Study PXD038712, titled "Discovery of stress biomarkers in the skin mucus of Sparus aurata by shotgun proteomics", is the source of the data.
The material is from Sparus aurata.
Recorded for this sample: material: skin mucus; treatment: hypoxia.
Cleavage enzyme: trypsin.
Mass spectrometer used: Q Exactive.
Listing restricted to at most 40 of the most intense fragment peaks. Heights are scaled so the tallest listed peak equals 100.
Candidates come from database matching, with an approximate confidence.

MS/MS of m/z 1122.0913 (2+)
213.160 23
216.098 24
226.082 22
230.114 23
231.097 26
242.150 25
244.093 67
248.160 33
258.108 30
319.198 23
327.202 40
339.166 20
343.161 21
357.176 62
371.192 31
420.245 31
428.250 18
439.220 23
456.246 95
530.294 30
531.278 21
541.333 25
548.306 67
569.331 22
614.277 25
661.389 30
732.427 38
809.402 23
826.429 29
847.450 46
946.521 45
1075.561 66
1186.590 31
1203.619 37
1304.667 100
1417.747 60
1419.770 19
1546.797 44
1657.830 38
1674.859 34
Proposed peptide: LVNEIQELTQEVDAIQTATK, probability 0.99
PTMs: none
Elemental formula: C96H163N25O36
Mass error: -0.5 ppm
Bonds covered: 17 of 19
Species: Sparus aurata
Measured neutral mass: 2242.168 Da
Order not fixed by the main ion series: L1-V2, T19-K20
Peaks accounted for:
248.16	y2
319.20	y3
420.25	y4
548.31	y5
661.39	y6
732.43	y7
847.45	y8
946.52	y9
1075.56	y10
1203.62	y11
1304.67	y12
1417.75	y13
1546.80	y14
1674.86	y15
213.16	b2
327.20	b3
456.25	b4
569.33	b5
826.43	b7
530.29	y5-H2O
531.28	y5-NH3
1186.59	y11-NH3
1657.83	y15-NH3
439.22	b4-NH3
809.40	b7-NH3
428.25	a4
541.33	a5
216.10	int. NE-CO
226.08	int. NE-H2O
230.11	int. TQ
242.15	int. IQ
244.09	int. NE
258.11	int. QE
339.17	int. NEI-H2O
343.16	int. VNE
357.18	int. NEI
371.19	int. EIQ